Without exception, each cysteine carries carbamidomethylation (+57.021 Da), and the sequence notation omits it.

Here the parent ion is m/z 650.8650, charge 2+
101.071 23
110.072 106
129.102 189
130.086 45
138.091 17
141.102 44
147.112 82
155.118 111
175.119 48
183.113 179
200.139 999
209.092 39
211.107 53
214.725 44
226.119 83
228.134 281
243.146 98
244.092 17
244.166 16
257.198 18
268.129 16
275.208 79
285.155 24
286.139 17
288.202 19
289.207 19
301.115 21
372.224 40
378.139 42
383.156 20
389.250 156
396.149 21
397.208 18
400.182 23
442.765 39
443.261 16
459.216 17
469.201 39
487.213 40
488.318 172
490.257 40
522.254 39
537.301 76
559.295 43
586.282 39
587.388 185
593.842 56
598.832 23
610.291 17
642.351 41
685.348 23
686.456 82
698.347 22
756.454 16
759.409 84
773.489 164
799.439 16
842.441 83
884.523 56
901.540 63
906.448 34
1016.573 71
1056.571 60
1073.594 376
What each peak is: 147.112 y1 +K, 275.208 y2 +K, 389.250 y3 +N, 488.318 y4 +V, 587.388 y5 +V, 686.456 y6 +V, 773.489 y7 +S, 901.540 y8 +Q, 1016.573 y9 +D, 1073.594 y10 +G, 537.301 y10++, 593.842 y11++ +L, 228.134 b2 +NL, 285.155 b3 +G, 400.182 b4 +D, 129.102 y1-H2O, 130.086 y1-NH3, 257.198 y2-H2O, 372.224 y3-NH3, 756.454 y7-NH3, 884.523 y8-NH3, 442.765 y8-NH3++, 1056.571 y10-NH3, 211.107 b2-NH3, 268.129 b3-NH3, 383.156 b4-NH3, 200.139 a2, 642.351 p-NH3++, 243.146 internal-NK, 244.092 internal-DQ, 286.139 internal-LGD, 301.115 internal-GDQ, 101.071 immonium Q
Best match: NLGDQSVVVNKK
Confidence: 99%
Mods: none; Monoisotopic mass: 1299.7147 Da; Explained intensity: 73%; Protein's organism: Dreissena polymorpha; Order not shown by the fragments: none

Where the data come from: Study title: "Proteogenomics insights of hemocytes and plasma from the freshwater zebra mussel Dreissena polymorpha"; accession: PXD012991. Sample species: Dreissena polymorpha. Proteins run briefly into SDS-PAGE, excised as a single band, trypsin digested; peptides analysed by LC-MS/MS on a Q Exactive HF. Digestion was done with trypsin.